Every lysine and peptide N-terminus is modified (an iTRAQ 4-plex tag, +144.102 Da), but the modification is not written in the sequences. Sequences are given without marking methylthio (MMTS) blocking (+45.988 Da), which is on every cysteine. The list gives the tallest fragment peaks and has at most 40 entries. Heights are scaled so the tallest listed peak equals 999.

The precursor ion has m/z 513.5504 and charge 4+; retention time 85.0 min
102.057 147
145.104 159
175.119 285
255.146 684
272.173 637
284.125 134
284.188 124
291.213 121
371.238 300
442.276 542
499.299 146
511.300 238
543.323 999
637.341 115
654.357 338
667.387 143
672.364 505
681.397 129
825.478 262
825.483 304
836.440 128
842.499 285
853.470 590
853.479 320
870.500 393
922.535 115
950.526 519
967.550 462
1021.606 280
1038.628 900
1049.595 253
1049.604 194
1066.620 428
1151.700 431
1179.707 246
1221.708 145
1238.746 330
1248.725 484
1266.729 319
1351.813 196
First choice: RLNRGEPVLSLETAVPR 99%
Chemical formula: C86[13C]3H155N28[15N]O26
Theoretical neutral mass: 2050.1769 Da
Matched intensity: 70%
Backbone bonds with an ion: 11 of 16
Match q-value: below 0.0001
Taxon: Acidithiobacillus ferrooxidans
Precursor neutral mass: 2050.172 Da
Interpreted peaks:
102.057 147 n/a
145.104 159 n/a
175.119 285 y1
255.146 684 y2-NH3
272.173 637 y2
284.125 134 internal GEP
284.188 124 n/a
291.213 121 n/a
371.238 300 y3
442.276 542 y4
499.299 146 n/a
511.300 238 n/a
543.323 999 y5
637.341 115 n/a
654.357 338 y6-H2O
667.387 143 n/a
672.364 505 y6
681.397 129 n/a
825.478 262 n/a
825.483 304 n/a
836.440 128 n/a
842.499 285 a6
853.470 590 n/a
853.479 320 b6-NH3
870.500 393 b6
922.535 115 n/a
950.526 519 b7-NH3
967.550 462 b7
1021.606 280 n/a
1038.628 900 a8
1049.595 253 b8-NH3
1049.604 194 n/a
1066.620 428 b8
1151.700 431 n/a
1179.707 246 b9
1221.708 145 n/a
1238.746 330 a10
1248.725 484 b10-H2O
1266.729 319 b10
1351.813 196 n/a

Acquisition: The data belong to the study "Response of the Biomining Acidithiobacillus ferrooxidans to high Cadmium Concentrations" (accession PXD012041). The sample was taken from Acidithiobacillus ferrooxidans ATCC 53993. Sample conditions: strain: ATCC 53993; material: cells; itraq mix: control (114), adapted to 100 mM CdSO4 (115), 60 min shock in 75 mM CdSO4 (116). Proteins were proteolysed with trypsin. The mass spectrometer was TripleTOF 5600.